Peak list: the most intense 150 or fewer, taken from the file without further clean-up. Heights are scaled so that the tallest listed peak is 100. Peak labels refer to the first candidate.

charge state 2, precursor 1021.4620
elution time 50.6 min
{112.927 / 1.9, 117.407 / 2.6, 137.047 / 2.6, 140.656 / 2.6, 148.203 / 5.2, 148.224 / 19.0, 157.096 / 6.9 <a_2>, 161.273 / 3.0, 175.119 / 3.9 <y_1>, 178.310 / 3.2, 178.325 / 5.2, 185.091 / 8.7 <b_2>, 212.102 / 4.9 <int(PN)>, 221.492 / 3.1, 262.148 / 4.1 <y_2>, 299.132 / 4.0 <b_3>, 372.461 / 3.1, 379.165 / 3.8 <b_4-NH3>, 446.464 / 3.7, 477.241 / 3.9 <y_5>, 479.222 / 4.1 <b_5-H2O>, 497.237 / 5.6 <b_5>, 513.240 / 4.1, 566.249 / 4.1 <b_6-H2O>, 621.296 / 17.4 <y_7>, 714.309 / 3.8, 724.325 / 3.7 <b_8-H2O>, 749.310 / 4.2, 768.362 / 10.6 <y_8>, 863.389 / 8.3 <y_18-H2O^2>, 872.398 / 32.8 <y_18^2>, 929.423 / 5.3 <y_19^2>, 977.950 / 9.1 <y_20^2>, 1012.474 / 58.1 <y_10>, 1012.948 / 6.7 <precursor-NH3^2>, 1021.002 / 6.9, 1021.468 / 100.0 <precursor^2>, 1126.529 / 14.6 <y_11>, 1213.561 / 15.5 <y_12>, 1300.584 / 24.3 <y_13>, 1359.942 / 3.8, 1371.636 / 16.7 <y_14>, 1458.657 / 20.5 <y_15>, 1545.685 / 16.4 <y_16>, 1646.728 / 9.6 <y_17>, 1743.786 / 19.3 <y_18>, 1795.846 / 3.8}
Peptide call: SPNPTSSASSNPFFGSSGASR (prob. 99%)
Chemical formula: C85H128N26O33
Mass error: -2.1 ppm
Intensity explained: 84%
Bond coverage: 16 of 20
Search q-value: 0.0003
Residues whose order the peaks leave open: P12-F13, G15-S16, S17-A19

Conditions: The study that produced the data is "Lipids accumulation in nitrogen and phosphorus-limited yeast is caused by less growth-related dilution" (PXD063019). Organisms in this study: Yarrowia lipolytica and Rhodotorula toruloides. Experimental condition: strain: IFO0880; material: cells; method: label-free data-dependent acquisition, Orbitrap Fusion Lumos. Protein digestion was performed with trypsin. Fragmentation method: HCD.